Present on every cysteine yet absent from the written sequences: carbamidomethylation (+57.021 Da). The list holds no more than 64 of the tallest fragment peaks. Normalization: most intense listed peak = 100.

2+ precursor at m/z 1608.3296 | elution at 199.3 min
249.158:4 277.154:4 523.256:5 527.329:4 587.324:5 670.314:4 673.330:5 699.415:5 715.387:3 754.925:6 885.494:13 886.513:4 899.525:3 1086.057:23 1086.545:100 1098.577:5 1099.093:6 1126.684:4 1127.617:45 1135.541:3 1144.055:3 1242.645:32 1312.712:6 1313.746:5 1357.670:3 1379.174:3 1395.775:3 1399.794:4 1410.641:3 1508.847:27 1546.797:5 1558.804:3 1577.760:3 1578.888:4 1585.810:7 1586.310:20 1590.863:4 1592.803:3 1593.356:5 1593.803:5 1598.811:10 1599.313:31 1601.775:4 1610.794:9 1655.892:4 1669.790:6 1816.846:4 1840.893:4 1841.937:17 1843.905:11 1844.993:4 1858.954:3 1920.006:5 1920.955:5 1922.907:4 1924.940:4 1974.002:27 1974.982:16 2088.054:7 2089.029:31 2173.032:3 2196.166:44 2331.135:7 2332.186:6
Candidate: SVVTTVVTAADAAGRFPSQN[Deamidated]DLEAVQGNIQR
Chance of being right: 90%
Mods: deamidation on N20
Chemical formula: C136H223N41O49
Backbone bonds with an ion: 9 of 30
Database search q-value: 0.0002
Assigned peaks:
249.158 4 unassigned
277.154 4 unassigned
523.256 5 unassigned
527.329 4 unassigned
587.324 5 y5+
670.314 4 unassigned
673.330 5 unassigned
699.415 5 unassigned
715.387 3 y6+
754.925 6 unassigned
885.494 13 y8+
886.513 4 unassigned
899.525 3 unassigned
1086.057 23 unassigned
1086.545 100 y20++
1098.577 5 unassigned
1099.093 6 unassigned
1126.684 4 unassigned
1127.617 45 y10+
1135.541 3 y21-NH3++
1144.055 3 y21++
1242.645 32 y11+
1312.712 6 unassigned
1313.746 5 unassigned
1357.670 3 y12+
1379.174 3 unassigned
1395.775 3 unassigned
1399.794 4 unassigned
1410.641 3 unassigned
1508.847 27 unassigned
1546.797 5 b16+
1558.804 3 unassigned
1577.760 3 unassigned
1578.888 4 unassigned
1585.810 7 unassigned
1586.310 20 unassigned
1590.863 4 unassigned
1592.803 3 unassigned
1593.356 5 unassigned
1593.803 5 unassigned
1598.811 10 unassigned
1599.313 31 precursor-H2O++
1601.775 4 unassigned
1610.794 9 unassigned
1655.892 4 unassigned
1669.790 6 y15+
1816.846 4 unassigned
1840.893 4 unassigned
1841.937 17 b19-NH3+
1843.905 11 unassigned
1844.993 4 unassigned
1858.954 3 b19+
1920.006 5 unassigned
1920.955 5 unassigned
1922.907 4 unassigned
1924.940 4 unassigned
1974.002 27 b20+
1974.982 16 unassigned
2088.054 7 unassigned
2089.029 31 b21+
2173.032 3 unassigned
2196.166 44 unassigned
2331.135 7 b23+
2332.186 6 unassigned

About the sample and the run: Sample details: organism: Synechococcus; treatment: cyanophage infection. The enzyme used for digestion was trypsin. Peptides were fragmented with HCD and the spectra were recorded on Q Exactive.